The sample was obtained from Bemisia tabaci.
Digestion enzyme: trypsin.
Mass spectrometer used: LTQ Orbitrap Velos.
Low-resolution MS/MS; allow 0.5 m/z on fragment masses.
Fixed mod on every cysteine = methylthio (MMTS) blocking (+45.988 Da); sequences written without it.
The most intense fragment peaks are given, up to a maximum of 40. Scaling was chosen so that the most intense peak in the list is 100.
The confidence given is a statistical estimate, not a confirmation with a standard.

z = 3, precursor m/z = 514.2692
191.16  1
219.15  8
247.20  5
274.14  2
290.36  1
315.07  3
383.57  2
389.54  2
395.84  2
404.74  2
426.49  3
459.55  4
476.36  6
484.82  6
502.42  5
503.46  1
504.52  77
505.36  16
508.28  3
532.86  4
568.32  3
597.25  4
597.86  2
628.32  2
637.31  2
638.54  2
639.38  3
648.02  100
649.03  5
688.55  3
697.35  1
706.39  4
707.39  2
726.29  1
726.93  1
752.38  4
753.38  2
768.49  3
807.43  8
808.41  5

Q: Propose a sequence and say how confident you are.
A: FVTEIWHPNIER (very strong, 99%)

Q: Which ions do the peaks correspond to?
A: {"219.15": "a2", "247.20": "b2", "476.36": "y7^2", "532.86": "y8^2", "597.25": "y9^2", "628.32": "y5", "648.02": "y10^2"}

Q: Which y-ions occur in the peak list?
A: y5, y7, y8, y9 and y10.

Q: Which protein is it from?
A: E2 ubiquitin-conjugating enzyme (BEMITA_LOCUS13252, A0A9P0ANA1), residues 74 to 85.